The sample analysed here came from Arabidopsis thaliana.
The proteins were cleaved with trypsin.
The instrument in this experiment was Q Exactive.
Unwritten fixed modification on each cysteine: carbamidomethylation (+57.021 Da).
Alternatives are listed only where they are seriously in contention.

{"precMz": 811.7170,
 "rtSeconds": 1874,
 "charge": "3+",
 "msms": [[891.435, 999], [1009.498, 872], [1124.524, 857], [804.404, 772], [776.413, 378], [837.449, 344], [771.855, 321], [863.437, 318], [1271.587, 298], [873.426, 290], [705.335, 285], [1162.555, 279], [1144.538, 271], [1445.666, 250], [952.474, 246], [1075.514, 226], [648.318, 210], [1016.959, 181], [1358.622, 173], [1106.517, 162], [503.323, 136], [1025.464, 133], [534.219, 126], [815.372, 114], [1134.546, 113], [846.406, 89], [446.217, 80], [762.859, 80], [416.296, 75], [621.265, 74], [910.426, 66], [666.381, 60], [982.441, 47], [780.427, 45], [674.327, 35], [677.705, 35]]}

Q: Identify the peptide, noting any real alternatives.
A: TRDFQGVSPSSFDGN[+0.9840]GNYSIGVK (0.98)

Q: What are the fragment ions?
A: b8^2+ 446.217 | y5 503.323 | int. PSSFD 534.219 | b5 648.318 | y6 666.381 | b6 705.335 | y15-18^2+ 762.859 | y15^2+ 771.855 | y7 780.427 | b7 804.404 | y16^2+ 815.372 | y8 837.449 | a8 863.437 | b8-18 873.426 | b8 891.435 | y9 952.474 | y10 1009.498 | b10 1075.514 | y11-18 1106.517 | y11 1124.524 | b11-18 1144.538 | b11 1162.555 | y12 1271.587 | y13 1358.622 | y14 1445.666

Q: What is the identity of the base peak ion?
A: m/z 891.435 is due to b8, that is, the first 8 residues (TRDFQGVS), charge 1+.

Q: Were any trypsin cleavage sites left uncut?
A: 1, namely after R2.

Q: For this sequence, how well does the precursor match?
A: theoretical_mz=811.7154; error=+1.9 ppm.

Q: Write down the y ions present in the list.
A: y5, y6, y7, y8, y9, y10, y11, y12, y13, y14, y15 and y16.